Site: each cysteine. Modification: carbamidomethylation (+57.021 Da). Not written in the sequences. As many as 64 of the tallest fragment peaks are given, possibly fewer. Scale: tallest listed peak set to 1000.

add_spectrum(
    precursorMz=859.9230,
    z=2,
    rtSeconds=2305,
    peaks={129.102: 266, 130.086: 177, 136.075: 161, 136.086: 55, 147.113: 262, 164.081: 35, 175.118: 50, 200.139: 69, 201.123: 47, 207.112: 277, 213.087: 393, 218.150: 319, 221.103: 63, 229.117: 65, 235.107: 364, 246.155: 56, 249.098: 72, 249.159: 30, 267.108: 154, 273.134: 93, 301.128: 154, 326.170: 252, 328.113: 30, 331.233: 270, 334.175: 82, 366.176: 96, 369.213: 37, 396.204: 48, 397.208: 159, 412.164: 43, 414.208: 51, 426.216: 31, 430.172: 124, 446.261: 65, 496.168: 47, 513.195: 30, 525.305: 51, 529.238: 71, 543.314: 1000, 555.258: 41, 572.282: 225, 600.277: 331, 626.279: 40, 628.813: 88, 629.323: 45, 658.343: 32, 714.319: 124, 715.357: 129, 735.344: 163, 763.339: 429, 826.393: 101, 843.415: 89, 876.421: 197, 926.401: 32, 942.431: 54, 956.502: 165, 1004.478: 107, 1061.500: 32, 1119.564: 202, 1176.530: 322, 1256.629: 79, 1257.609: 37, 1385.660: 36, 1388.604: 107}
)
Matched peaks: y(1) +K = 147.113 | y(2) +A = 218.150 | y(3) +L = 331.233 | y(4) +D = 446.261 | y(5) +P = 543.314 | y(6) +D = 658.343 | y(7) +G = 715.357 | y(8) +Q = 843.415 | y(9) +I = 956.502 | y(10) +Y = 1119.564 | y(11) +H = 1256.629 | y(11)++ = 628.813 | y(12) +E = 1385.660 | b(2) +AY = 235.107 | b(3) +V = 334.175 | b(5) +EH = 600.277 | b(6) +Y = 763.339 | b(7) +I = 876.421 | b(8) +Q = 1004.478 | b(9) +G = 1061.500 | b(10) +D = 1176.530 | b(12) +PD = 1388.604 | y(1)-H2O = 129.102 | y(1)-NH3 = 130.086 | y(2)-H2O = 200.139 | y(2)-NH3 = 201.123 | y(5)-H2O = 525.305 | y(8)-NH3 = 826.393 | a(2) = 207.112 | a(5) = 572.282 | a(6) = 735.344 | internal DP = 213.087 | internal VE = 229.117 | internal EH-H2O = 249.098 | internal EH = 267.108 | internal HY-CO = 273.134 | internal HY = 301.128 | internal PDL = 326.170 | internal DPD = 328.113 | internal VEH = 366.176 | internal PDLA = 397.208 | internal EHY-H2O = 412.164 | internal EHY = 430.172 | internal YVEH = 529.238 | imm(Y) = 136.075
Putative peptide: AYVEHYIQGDPDLAK (prob. 0.99)
Mods: none
Elemental formula: C78H115N19O25
Monoisotopic mass: 1717.8312 Da
Share of listed intensity explained: 90%
Bond coverage: 13 of 14
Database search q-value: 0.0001
Species: Escherichia coli
Observed mass: 1717.831 Da
Stretches of unproven order: A1-Y2

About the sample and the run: Sample source (organism): Escherichia coli. Proteins were proteolysed with trypsin. Instrument: Q Exactive; fragmentation: HCD.